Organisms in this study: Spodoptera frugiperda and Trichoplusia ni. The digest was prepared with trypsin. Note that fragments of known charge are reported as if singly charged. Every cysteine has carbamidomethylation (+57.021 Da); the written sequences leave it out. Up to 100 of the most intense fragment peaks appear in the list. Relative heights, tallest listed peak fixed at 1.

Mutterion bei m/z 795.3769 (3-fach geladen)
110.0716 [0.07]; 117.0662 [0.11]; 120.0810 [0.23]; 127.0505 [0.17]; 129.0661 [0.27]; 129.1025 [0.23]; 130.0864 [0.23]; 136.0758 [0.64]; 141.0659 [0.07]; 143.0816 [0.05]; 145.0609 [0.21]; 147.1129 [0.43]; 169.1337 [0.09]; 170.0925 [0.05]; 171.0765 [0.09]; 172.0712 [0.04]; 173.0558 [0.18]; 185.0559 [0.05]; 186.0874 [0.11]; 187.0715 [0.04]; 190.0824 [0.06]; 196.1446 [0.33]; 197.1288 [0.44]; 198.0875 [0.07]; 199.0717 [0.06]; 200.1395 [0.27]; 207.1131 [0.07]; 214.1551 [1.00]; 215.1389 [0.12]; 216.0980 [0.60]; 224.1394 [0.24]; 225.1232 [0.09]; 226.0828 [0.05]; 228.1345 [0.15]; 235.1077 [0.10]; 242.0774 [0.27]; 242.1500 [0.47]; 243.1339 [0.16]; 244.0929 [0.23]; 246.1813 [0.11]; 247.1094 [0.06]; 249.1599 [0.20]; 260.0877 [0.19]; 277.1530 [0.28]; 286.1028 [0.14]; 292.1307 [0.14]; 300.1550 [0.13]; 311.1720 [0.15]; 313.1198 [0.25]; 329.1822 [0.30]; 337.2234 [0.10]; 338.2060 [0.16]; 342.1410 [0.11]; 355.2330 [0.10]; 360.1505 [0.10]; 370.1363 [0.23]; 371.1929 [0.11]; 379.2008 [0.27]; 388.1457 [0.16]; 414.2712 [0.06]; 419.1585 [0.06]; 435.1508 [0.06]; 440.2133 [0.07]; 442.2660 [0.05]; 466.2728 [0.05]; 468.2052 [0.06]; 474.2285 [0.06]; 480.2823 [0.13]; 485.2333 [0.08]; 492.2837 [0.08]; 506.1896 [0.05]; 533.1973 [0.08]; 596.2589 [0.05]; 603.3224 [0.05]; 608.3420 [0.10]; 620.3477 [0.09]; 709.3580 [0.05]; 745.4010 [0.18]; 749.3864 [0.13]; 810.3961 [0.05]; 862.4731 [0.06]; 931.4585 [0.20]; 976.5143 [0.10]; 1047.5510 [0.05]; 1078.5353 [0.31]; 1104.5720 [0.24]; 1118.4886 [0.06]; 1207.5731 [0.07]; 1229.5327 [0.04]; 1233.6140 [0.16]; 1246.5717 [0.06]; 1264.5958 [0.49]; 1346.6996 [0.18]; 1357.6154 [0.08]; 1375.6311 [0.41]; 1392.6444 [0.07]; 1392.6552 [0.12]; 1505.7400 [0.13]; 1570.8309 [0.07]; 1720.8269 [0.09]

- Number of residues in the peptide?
  Peptide length = 22 residues.

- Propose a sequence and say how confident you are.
  GSDGAYLTNIQGEFGEHQSFVK
Reliability: very high

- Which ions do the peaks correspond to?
  Imm-H = 110.0716, a2 = 117.0662, Imm-F = 120.0810, b2-H2O = 127.0505, y1-H2O = 129.1025, y1-NH3 = 130.0864, Imm-Y = 136.0758, b2 = 145.0609, y1 = 147.1129, y3 2+ = 197.1288, b3-H2O = 242.0774, int(DGA) = 244.0929, y2 = 246.1813, b3 = 260.0877, int(GAY) = 292.1307, int(LTN-H2O) = 311.1720, int(LTN) = 329.1822, a5 = 360.1505, b5-H2O = 370.1363, b5 = 388.1457, int(LTNI) = 442.2660, y4 = 480.2823, b6-H2O = 533.1973, y5 = 608.3420, y6 = 745.4010, y14 2+ = 810.3961, y8 = 931.4585, y9 = 1078.5353, y10 = 1207.5731, y11 = 1264.5958, y12-NH3 = 1375.6311, y12 = 1392.6552, y13 = 1505.7400, y15 = 1720.8269

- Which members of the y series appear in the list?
  y1, y2, y3, y4, y5, y6, y8, y9, y10, y11, y12, y13, y14 and y15.

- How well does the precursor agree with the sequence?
  Expected m/z 795.3766; deviation +0.3 ppm.

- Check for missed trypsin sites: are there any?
  None were missed.